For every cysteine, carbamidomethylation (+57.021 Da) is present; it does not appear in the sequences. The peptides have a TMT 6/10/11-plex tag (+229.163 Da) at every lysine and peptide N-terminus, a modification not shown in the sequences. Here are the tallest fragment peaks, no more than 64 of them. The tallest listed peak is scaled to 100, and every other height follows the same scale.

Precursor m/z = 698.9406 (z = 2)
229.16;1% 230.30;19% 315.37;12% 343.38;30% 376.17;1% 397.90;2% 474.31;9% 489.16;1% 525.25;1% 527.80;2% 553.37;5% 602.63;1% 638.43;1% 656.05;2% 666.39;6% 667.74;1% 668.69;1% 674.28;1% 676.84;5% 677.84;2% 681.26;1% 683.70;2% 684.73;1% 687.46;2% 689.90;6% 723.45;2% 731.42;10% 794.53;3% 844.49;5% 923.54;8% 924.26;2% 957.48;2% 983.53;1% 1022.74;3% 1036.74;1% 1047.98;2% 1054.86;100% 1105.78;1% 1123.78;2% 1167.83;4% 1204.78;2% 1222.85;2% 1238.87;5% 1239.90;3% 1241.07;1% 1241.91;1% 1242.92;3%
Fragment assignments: 474.31: y4 | 731.42: y7 | 844.49: y8 | 1054.86: y10 | 343.38: b1 | 553.37: b3 | 666.39: b4 | 723.45: b5 | 794.53: b6 | 923.54: b7 | 1022.74: b8 | 1123.78: b9 | 1204.78: b10-H2O | 315.37: a1 | 689.90: prec-H2O^2
Best match: LPLLGAEVTVR, confident
Mods: only the fixed ones
Molecular formula: C61[13C]4H114N15[15N]O17
Precursor error: +1.0 ppm
Explained intensity: 73%
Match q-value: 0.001
From protein: Signal peptide peptidase family protein (PAPYR_3589, A0ABQ8UTZ7)
Protein positions: 142-152
Neutral mass: 1395.867 Da
Order taken from the database: P2-L3, V10-R11

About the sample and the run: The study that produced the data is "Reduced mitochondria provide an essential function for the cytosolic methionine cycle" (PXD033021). Taxonomy: Paratrimastix pyriformis. The sample: material: cells; tmt channels: differential centrifugation subcellular fractions (LOPIT). Proteolytic enzyme: trypsin. Spectra were acquired by CID fragmentation; the instrument was Orbitrap Fusion. Expect fragment mass errors of up to 0.5 m/z.